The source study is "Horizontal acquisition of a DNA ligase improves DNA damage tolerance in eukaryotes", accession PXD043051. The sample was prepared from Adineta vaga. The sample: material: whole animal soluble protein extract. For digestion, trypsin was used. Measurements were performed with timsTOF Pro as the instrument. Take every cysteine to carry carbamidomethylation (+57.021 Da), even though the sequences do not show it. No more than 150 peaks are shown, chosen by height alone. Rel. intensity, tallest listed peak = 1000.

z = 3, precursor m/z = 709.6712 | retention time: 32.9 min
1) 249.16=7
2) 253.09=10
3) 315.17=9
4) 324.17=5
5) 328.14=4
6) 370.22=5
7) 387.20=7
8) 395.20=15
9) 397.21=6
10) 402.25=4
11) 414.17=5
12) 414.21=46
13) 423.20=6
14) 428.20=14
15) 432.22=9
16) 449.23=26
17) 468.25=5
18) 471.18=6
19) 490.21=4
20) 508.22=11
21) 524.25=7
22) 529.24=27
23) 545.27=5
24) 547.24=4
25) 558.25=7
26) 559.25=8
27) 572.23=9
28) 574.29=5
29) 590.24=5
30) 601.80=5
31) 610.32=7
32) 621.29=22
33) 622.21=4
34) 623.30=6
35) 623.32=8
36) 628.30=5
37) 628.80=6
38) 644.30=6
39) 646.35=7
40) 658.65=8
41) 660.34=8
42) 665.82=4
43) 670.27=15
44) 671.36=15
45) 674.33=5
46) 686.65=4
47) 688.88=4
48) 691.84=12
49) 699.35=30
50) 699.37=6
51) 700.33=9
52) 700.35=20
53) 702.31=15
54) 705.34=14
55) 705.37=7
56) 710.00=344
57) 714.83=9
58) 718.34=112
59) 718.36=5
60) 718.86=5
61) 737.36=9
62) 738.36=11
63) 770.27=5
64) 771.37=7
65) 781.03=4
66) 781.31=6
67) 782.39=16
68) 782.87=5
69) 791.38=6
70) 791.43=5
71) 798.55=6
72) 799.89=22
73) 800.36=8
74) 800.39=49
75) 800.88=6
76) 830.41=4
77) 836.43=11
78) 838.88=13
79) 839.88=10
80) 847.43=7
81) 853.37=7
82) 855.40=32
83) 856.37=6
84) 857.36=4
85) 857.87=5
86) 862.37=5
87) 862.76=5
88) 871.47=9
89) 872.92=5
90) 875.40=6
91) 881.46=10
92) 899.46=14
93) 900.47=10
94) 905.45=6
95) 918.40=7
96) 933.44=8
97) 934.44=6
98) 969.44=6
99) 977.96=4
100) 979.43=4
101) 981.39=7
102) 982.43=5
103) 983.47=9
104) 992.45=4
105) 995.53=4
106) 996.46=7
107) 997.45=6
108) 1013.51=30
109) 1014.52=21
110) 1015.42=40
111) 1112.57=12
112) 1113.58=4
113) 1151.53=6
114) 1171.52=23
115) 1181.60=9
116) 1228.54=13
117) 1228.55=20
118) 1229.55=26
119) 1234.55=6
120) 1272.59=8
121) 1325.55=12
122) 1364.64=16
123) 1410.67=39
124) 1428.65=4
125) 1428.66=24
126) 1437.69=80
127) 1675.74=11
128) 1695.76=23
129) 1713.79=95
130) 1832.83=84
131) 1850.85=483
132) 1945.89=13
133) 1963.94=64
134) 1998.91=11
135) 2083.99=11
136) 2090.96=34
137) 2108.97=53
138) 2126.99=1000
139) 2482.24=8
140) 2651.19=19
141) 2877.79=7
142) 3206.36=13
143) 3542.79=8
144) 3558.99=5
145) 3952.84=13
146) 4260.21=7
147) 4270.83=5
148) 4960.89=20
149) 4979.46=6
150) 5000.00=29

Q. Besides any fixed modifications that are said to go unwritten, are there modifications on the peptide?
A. No.

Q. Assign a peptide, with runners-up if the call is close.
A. YLHDGITVNVCHPGDSNTK (confident)

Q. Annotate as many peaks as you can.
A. y4 (449.23) | y6 (621.29) | y7 (718.34) | y8 (855.40) | y8++ (428.20) | y9 (1015.42) | y9++ (508.22) | y11 (1228.54) | y13 (1428.66) | y13++ (714.83) | y14++ (771.37) | y15++ (799.89) | y16 (1713.79) | y17 (1850.85) | y18 (1963.94) | b3 (414.21) | b4 (529.24) | b6 (699.35) | b7 (800.39) | b8 (899.46) | b9 (1013.51) | b10 (1112.57) | b12++ (705.34) | y5-NH3 (547.24) | y7-H2O (700.33) | y15-NH3++ (791.38) | y17-H2O (1832.83) | b7-H2O (782.39) | b11-NH3++ (628.30) | b18-NH3++ (982.43) | a2 (249.16) | a6 (671.36) | a8 (871.47) | p (2126.99) | HD internal (253.09) | TVN internal (315.17) | LHDG internal (423.20) | PGDSN internal (471.18) | PGDSNT internal (572.23) | b11-NH3++ isotope (628.80) | b6 isotope (700.35) | b8 isotope (900.47) | b9 isotope (1014.52) | b10 isotope (1113.58)

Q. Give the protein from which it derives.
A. Uncharacterized protein (EDS130_LOCUS3908, A0A813RKV2, Adineta ricciae), residues 181 to 199 (not unique: other genes encoding it, 1).